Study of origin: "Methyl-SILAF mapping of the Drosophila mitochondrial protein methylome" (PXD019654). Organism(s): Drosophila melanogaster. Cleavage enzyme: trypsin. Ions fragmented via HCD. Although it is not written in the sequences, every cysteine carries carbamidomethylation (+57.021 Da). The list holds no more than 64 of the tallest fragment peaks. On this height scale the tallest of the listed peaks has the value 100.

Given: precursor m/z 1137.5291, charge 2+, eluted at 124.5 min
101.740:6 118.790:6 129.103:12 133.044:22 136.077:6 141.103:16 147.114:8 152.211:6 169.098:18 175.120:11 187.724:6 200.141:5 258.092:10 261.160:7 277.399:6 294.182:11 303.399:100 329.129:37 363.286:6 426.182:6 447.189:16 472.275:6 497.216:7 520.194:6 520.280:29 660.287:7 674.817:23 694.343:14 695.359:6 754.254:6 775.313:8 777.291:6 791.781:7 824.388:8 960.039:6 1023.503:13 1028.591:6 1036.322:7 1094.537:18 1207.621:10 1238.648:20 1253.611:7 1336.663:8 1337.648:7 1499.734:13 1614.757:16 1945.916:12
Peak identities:
147.11	y1
294.18	y2
520.28	y4
694.34	y6
1023.50	y9
1094.54	y10
1207.62	y11
1336.66	y12
1499.73	y13
1614.76	y14
1945.92	y17
169.10	b2
329.13	b3
426.18	b4
497.22	b5
660.29	b6
775.31	b7
129.10	y1-H2O
141.10	a2
258.09	int. PC
447.19	int. PAYD
133.04	imm C(cam)
136.08	imm Y
Ranked matches: {"APCPAYDYELASLESSPEFK": "high, 90%"}
PTMs: only the fixed ones
Formula: C102H148N22O35S
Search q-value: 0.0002
Residues the ladder does not order: A1-P2, S12-E14, P17-E18